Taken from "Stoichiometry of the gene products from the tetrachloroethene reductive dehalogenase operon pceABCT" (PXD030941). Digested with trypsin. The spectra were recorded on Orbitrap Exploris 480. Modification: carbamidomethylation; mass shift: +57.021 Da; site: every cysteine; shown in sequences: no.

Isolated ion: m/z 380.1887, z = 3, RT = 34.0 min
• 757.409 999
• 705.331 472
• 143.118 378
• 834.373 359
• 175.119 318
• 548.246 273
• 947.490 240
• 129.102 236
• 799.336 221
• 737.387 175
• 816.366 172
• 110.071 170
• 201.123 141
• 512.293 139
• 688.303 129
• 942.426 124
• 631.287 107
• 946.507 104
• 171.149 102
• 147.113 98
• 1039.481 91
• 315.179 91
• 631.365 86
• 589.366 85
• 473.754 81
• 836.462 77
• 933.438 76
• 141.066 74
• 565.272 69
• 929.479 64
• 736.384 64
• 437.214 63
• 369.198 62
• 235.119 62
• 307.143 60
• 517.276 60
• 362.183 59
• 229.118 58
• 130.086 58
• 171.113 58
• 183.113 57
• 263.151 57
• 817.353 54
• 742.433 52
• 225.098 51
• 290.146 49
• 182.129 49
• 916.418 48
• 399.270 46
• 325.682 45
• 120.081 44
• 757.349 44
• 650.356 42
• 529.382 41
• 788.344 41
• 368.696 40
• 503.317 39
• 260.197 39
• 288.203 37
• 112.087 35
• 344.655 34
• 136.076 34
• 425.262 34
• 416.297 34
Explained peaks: [(147.113, "y1"), (307.143, "y2"), (517.276, "y4"), (942.426, "y7"), (1039.481, "y8"), (129.102, "y1-18"), (130.086, "y1-17"), (788.344, "y6-17"), (110.071, "imm. H")]
Matches:
* VPHQCPICK, probability 0.90
Mods: only the fixed ones | Formula: C48H79N15O13S2 | Theoretical neutral mass: 1137.5423 Da | Mass error: +1.7 ppm | Backbone bonds with an ion: 5 of 8 | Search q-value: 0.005 | Precursor neutral mass: 1137.544 Da | Stretches of unproven order: H3-C5, P6-I7